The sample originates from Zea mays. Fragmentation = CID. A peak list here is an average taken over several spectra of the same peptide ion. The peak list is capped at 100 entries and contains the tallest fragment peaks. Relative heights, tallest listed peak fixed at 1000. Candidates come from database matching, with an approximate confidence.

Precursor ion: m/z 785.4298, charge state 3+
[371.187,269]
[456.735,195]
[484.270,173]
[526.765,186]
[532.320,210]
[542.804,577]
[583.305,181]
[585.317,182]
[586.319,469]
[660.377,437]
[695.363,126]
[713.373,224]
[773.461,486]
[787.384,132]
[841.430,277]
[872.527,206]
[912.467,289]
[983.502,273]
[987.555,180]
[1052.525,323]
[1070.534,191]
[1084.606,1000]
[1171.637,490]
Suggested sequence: IEQLTQQAASISPDVIQMLLR
How sure: 0.99
Mods: none
Calculated monoisotopic mass: 2353.2675 Da
Cleavages seen: 15 of 20
Residues whose order the peaks leave open: I1-Q3, M18-R21
Fragment matches: 532.32 [y4] | 660.38 [y5 +Q] | 773.46 [y6 +I] | 872.53 [y7 +V] | 987.56 [y8 +D] | 1084.61 [y9 +P] | 542.80 [y9^2] | 1171.64 [y10 +S] | 586.32 [y10^2] | 371.19 [b3 +IEQ] | 484.27 [b4 +L] | 585.32 [b5 +T] | 713.37 [b6 +Q] | 841.43 [b7 +Q] | 912.47 [b8 +A] | 983.50 [b9 +A] | 1070.53 [b10 +S] | 695.36 [b6-H2O] | 1052.53 [b10-H2O]